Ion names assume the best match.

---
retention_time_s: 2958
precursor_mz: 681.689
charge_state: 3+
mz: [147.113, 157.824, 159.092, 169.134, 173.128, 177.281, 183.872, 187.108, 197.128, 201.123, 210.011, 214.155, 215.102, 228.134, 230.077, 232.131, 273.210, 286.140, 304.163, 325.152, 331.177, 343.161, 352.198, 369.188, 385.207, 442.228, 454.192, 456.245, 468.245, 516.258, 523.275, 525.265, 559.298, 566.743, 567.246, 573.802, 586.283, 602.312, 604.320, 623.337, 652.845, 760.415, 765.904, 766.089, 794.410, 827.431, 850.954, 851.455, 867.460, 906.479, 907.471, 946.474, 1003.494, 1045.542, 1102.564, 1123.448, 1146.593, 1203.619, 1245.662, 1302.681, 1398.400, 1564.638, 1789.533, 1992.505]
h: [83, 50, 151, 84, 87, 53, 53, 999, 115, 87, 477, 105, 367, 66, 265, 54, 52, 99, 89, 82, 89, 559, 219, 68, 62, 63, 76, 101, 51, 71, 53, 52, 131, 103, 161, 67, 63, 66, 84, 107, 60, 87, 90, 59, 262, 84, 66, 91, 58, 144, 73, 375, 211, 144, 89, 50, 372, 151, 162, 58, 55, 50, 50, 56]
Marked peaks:
147.113,y1 +K
760.415,y6
946.474,y8 +GE
1045.542,y9 +V
523.275,y9++
1146.593,y10 +T
573.802,y10++
1245.662,y11 +V
623.337,y11++
765.904,y13++ +D[Carbamidomethyl]I
794.410,y14++ +G
850.954,y15++ +I
215.102,b2 +DV
343.161,b3 +Q
456.245,b4 +I
906.479,y16-NH3++
325.152,b3-H2O
187.108,a2
173.128,internal VT-CO
201.123,internal VT
228.134,internal VQ
230.077,internal GD[Carbamidomethyl]
286.140,internal D[Carbamidomethyl]I
385.207,internal D[Carbamidomethyl]IV
442.228,internal GD[Carbamidomethyl]IV
851.455,y15++ isotope
Best candidate: DVQIGD[Carbamidomethyl]IVTVGEC[Carbamidomethyl]RPLSK
Reliability: 0.75
Alternative assignments: none of these (0.25)
Precursor neutral mass: 2042.045 Da

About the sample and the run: The sample originates from Homo sapiens. The proteins were cleaved with trypsin. MS instrument: Q Exactive HF | fragmentation: HCD.